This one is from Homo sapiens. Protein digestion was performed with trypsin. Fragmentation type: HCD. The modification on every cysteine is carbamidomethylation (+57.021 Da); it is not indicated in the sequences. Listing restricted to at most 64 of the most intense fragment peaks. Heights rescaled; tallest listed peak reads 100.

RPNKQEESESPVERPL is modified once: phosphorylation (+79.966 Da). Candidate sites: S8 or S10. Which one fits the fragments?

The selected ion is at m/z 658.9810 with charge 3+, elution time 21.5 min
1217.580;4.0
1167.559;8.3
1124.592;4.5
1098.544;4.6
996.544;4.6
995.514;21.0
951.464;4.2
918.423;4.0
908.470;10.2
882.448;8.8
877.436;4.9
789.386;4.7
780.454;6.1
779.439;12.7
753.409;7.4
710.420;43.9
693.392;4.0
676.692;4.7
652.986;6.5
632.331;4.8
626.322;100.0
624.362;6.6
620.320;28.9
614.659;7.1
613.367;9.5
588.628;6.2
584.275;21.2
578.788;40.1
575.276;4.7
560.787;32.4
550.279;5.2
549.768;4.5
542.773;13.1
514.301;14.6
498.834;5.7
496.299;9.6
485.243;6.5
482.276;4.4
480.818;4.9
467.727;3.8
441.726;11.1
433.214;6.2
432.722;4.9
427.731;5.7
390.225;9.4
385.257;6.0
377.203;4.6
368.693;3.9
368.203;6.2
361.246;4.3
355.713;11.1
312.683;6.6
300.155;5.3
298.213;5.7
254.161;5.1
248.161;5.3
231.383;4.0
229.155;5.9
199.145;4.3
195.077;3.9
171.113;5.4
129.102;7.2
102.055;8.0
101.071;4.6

Modification at S10 explains b8(2+) at 485.243 and b9(2+) at 549.768; modification at S8 does not. Site: S10. Peptide: RPNKQEESES(+79.97)PVERPL.

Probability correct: 99%
Assignments: 101.071 [imm. Q], 102.055 [imm. E], 229.155 [y2], 254.161 [b2], 312.683 [b5(2+)], 355.713 [y6(2+)], 368.203 [b3], 368.693 [b6-NH3(2+)], 377.203 [b6(2+)], 385.257 [y3], 390.225 [y7-H3PO4(2+)], 432.722 [b7-H2O(2+)], 433.214 [b7-NH3(2+)], 441.726 [b7(2+)], 482.276 [int PVER], 485.243 [b8(2+)], 496.299 [b4], 514.301 [y4], 549.768 [b9(2+)], 584.275 [b10-H3PO4(2+)], 613.367 [y5], 624.362 [b5], 626.322 [precursor-H3PO4(3+)], 652.986 [precursor-H2O(3+)], 693.392 [y6-NH3], 710.420 [y6], 753.409 [b6], 779.439 [y7-H3PO4], 882.448 [b7], 951.464 [b8-H2O], 995.514 [y9-H3PO4]